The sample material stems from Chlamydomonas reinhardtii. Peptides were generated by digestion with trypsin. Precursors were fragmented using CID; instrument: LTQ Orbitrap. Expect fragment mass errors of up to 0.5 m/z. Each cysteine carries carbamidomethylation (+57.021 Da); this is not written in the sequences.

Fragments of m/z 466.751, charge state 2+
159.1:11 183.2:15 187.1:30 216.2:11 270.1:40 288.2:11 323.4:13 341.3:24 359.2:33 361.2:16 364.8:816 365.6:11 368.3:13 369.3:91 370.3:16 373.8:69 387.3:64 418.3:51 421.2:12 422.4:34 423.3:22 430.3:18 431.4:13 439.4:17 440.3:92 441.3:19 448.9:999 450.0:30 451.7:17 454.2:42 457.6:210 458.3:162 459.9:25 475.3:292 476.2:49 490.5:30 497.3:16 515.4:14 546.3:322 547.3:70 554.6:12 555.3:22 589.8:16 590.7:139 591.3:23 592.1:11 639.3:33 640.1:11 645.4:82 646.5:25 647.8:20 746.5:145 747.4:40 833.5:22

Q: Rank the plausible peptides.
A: VSTVAGGWR
Estimated confidence: very high, 99%
Runners-up: none close

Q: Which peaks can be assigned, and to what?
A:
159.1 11 ?
183.2 15 ?
187.1 30 b2+
216.2 11 ?
270.1 40 b3-H2O+
288.2 11 ?
323.4 13 ?
341.3 24 ?
359.2 33 a4+
361.2 16 ?
364.8 816 y7-H2O++
365.6 11 ?
368.3 13 ?
369.3 91 b4-H2O+
370.3 16 b4-H2O+ isotope
373.8 69 y7++
387.3 64 b4+
418.3 51 y3+
421.2 12 ?
422.4 34 ?
423.3 22 ?
430.3 18 ?
431.4 13 ?
439.4 17 ?
440.3 92 b5-H2O+
441.3 19 b5-H2O+ isotope
448.9 999 ?
450.0 30 ?
451.7 17 ?
454.2 42 ?
457.6 210 precursor-H2O++
458.3 162 ?
459.9 25 ?
475.3 292 y4+
476.2 49 y4+ isotope
490.5 30 ?
497.3 16 ?
515.4 14 ?
546.3 322 y5+
547.3 70 y5+ isotope
554.6 12 ?
555.3 22 b7-NH3+
589.8 16 ?
590.7 139 ?
591.3 23 ?
592.1 11 ?
639.3 33 ?
640.1 11 ?
645.4 82 y6+
646.5 25 y6+ isotope
647.8 20 ?
746.5 145 y7+
747.4 40 y7+ isotope
833.5 22 y8+

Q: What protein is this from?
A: UV-B photoreceptor (CHLRE_05g230600v5, A0A141CN32), residues 274 to 282.

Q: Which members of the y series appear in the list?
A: y3, y4, y5, y6, y7 and y8.

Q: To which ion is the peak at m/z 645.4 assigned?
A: m/z 645.4 is assigned as y6+, that is, the last 6 residues (VAGGWR), charge 1+.